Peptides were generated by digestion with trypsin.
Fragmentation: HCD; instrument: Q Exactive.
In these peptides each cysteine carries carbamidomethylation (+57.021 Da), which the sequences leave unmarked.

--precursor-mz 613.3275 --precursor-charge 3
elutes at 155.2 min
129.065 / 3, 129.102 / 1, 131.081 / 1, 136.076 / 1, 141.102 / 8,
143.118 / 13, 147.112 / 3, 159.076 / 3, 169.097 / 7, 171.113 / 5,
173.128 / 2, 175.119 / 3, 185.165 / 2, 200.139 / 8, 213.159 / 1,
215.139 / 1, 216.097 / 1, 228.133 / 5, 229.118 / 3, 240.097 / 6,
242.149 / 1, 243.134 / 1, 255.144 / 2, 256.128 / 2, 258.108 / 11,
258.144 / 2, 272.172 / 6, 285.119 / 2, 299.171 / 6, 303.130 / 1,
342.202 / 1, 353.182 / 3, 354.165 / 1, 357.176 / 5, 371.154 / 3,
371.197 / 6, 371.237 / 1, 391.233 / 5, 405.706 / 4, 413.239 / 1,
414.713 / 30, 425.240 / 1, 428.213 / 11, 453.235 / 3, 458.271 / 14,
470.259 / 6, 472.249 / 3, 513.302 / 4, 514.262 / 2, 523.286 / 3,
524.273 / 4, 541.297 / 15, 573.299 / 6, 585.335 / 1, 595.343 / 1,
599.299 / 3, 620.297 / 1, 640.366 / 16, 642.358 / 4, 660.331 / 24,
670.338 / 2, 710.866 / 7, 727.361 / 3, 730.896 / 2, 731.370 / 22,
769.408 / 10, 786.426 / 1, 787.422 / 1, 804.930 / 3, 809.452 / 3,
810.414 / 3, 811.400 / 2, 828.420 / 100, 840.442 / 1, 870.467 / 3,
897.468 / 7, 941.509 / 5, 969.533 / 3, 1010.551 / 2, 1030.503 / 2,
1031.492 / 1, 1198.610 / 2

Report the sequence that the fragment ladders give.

In neutral form, the 3+ precursor at m/z 613.3275 has a mass of 1836.961 Da.

y ladder (C-terminus first), start = water + proton (19.018):
y1 175.119: +156.101 = R
y2 272.172: +97.053 = P
y3 371.237: +99.065 = V
y4 458.271: +87.034 = S
y5 573.299: +115.028 = D
y6 660.331: +87.032 = S
y7 731.370: +71.039 = A
y8 828.420: +97.050 = P
y9 941.509: +113.089 = L/I
y11 1198.610: +257.101 = a gap (could be A + W, or C(+57.02) + P, or E + Q, in either order)
Taking the last y ion from MH+ leaves 639.36 = a gap, left open

Stepping through the b ions from the N-terminus, beginning from a proton (1.007):
b2 171.113: +170.106 = a gap (could be A + V, or G + L/I, in either order)
b3 299.171: +128.058 = Q
b4 428.213: +129.042 = E
b5 541.297: +113.084 = L/I
b6 640.366: +99.069 = V
b7 769.408: +129.042 = E
b8 897.468: +128.060 = Q
b9 1010.551: +113.083 = L/I

So far the sequence reads (170.106 Da)QELVEQLPASDSVPR, with masses in place of the unread parts. Mass does not tell L from I, so L stands for either.

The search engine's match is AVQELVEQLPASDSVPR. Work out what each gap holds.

AV accounts for the 170.106 gap (calc. 170.106).
Peptide mass: 1836.958 Da (calculated).

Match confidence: high, 99%
Peak assignments: 131.081 is int AS-CO | 141.102 is int PA-CO | 143.118 is a2+ | 159.076 is int AS | 169.097 is int PA | 171.113 is b2+ | 175.119 is y1+ | 185.165 is int LV-CO | 200.139 is int VQ-CO | 213.159 is int LV | 215.139 is int EL-CO | 228.133 is int VQ | 229.118 is int VE | 240.097 is int QE-H2O | 242.149 is int QL | 243.134 is int EL | 255.144 is y2-NH3+ | 256.128 is int PAS | 258.108 is int QE | 272.172 is y2+ | 299.171 is b3+ | 342.202 is int ELV | 357.176 is int VQE | 371.154 is int PASD | 371.237 is y3+ | 405.706 is y8-H2O++ | 414.713 is y8++ | 428.213 is b4+ | 458.271 is y4+ | 470.259 is int VQEL | 513.302 is a5+ | 523.286 is b5-H2O+ | 524.273 is b5-NH3+ | 541.297 is b5+ | 573.299 is y5+ | 640.366 is b6+ | 660.331 is y6+ | 731.370 is y7+ | 769.408 is b7+ | 810.414 is y8-H2O+ | 811.400 is y8-NH3+ | 828.420 is y8+ | 897.468 is b8+ | 941.509 is y9+ | 1010.551 is b9+ | 1198.610 is y11+